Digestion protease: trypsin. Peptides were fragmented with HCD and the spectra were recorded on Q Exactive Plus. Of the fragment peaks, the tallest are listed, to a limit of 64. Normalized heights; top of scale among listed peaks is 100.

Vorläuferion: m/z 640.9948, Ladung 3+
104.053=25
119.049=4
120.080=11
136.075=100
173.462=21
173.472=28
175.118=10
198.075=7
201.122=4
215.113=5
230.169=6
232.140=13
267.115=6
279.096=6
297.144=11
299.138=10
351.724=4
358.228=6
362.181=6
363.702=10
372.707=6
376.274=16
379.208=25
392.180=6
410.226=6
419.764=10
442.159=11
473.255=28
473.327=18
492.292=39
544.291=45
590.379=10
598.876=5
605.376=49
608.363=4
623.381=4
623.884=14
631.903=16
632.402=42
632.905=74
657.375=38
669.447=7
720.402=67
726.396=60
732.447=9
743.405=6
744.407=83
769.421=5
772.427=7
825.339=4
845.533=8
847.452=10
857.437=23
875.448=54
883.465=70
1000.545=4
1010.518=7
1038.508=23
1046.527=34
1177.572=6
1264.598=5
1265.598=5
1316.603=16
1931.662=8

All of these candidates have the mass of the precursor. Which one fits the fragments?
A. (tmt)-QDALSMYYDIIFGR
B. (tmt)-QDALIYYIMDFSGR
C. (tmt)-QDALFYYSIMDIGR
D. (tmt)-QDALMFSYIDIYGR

A. The counts of b and y ions that match are 18 for A, 7 for B, 7 for C and 7 for D.

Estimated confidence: 99%
Matched peaks: immonium M = 104.05, immonium F = 120.08, immonium Y = 136.08, y1 = 175.12, int LS = 201.12, y2-NH3 = 215.11, cleaved tag = 230.17, y2 = 232.14, int YD = 279.10, b1 = 358.23, y3-NH3 = 362.18, y3 = 379.21, int YDI = 392.18, int YYD = 442.16, b2 = 473.26, y4 = 492.29, b3 = 544.29, y5 = 605.38, b4 = 657.38, y6 = 720.40, b5-H2O = 726.40, b5 = 744.41, a6 = 847.45, b6-H2O = 857.44, b6 = 875.45, y7 = 883.47, a7 = 1010.52, b7 = 1038.51, y8 = 1046.53, y9 = 1177.57, y10 = 1264.60, y10 M+1 = 1265.60, b9 = 1316.60